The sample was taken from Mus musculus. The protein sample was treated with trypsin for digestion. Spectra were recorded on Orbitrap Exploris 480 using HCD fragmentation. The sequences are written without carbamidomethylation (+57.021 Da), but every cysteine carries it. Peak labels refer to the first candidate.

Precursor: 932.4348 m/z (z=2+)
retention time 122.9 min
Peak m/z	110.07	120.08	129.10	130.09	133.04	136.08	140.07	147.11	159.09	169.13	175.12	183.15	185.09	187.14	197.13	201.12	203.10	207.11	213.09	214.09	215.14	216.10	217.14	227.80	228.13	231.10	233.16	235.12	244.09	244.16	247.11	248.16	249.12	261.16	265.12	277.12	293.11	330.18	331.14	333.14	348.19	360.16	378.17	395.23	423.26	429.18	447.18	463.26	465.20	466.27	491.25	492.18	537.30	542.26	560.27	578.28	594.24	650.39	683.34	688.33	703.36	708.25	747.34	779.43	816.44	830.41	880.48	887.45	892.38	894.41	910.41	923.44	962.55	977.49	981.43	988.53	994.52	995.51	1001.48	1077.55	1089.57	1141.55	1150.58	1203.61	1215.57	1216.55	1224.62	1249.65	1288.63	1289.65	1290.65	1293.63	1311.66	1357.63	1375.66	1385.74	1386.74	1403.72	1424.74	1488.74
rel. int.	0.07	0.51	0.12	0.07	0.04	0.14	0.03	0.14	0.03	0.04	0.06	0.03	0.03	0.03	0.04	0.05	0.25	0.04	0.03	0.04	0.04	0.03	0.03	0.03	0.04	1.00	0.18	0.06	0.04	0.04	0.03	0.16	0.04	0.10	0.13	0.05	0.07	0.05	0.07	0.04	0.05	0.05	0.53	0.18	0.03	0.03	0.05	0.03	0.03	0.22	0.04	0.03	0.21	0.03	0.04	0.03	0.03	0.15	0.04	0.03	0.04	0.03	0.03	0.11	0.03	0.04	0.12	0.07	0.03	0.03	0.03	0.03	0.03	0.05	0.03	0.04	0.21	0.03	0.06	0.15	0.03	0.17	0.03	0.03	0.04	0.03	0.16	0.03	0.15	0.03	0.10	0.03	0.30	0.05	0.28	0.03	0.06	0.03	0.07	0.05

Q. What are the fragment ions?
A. 147.11 y1, 423.26 y3, 683.34 y5, 830.41 y6, 887.45 y7, 1001.48 y8, 1215.57 y10, 293.11 b2, 129.10 y1-H2O, 130.09 y1-NH3, 542.26 y9-NH3++, 265.12 a2, 120.08 imm(F), 136.08 imm(Y)

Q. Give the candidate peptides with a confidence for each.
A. EYLNEDVNGFMEYLK - 0.90